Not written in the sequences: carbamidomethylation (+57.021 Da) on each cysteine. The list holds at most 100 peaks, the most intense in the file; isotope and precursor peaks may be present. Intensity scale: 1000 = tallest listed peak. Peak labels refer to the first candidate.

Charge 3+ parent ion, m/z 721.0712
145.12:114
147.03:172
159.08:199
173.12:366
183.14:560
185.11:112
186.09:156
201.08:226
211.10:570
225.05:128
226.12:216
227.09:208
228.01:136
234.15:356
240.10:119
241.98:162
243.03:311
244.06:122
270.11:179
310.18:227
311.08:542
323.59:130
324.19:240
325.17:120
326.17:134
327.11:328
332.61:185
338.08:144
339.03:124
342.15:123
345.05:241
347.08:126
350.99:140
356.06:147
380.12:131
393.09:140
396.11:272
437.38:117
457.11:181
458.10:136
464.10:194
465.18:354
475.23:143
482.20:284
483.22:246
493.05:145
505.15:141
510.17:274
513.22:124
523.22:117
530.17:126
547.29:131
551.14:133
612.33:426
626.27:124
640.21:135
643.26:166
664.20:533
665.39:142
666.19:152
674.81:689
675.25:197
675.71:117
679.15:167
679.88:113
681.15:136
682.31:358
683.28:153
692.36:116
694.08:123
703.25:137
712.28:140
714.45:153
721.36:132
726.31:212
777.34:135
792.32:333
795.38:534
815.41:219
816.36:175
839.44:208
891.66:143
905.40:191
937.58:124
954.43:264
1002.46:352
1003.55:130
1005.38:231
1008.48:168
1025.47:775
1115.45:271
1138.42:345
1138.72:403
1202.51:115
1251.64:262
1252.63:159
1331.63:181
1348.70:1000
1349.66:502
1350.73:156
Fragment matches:
147.03	y1
234.15	y2
347.08	y3
475.23	y4
612.33	y5
726.31	y6
839.44	y7
954.43	y8
1025.47	y9
513.22	y9++
1138.72	y10
1251.64	y11
626.27	y11++
1348.70	y12
674.81	y12++
186.09	b2
243.03	b3
356.06	b4
225.05	b3-H2O
338.08	b4-H2O
396.11	b5-NH3
482.20	b6-H2O
682.31	b8-H2O
795.38	b9-H2O
1252.63	y11 13C
1349.66	y12 13C
Likeliest peptide: QGGLGSISIPLLADLNHQISK - 0.99
Mods: none | Calculated monoisotopic mass: 2160.1903 Da | Precursor error: +0.7 ppm | Share of listed intensity explained: 36% | Precursor neutral mass: 2160.192 Da

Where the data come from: The proteins underwent trypsin digestion. Dissociation method: HCD. Fragment masses are of low resolution, good to about 0.5 m/z.